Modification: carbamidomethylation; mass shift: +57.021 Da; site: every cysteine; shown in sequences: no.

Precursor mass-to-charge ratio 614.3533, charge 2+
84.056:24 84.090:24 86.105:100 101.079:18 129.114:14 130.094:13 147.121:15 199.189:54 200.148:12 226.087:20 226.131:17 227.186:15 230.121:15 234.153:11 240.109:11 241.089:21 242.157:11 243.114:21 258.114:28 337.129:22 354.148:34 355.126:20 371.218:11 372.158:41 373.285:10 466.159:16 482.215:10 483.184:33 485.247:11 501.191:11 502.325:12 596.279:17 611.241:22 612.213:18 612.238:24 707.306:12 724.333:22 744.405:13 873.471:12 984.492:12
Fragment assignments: {"y4": 502.325, "y7": 873.471, "y8-NH3": 984.492, "y3": 373.285}
Peptide call: ILQENQEIIK
Probability correct: 0.90
Mods: none
Monoisotopic mass: 1226.6871 Da
Precursor mass error: +4.1 ppm
Bond coverage: 3 of 9
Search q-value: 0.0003
Protein: Homoserine dehydrogenase (hom, P56429)
Protein positions: 22-31
Organism: Helicobacter pylori
Neutral mass: 1226.692 Da

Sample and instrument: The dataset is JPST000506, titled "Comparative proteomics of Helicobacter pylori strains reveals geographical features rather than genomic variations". The proteins were cleaved with trypsin.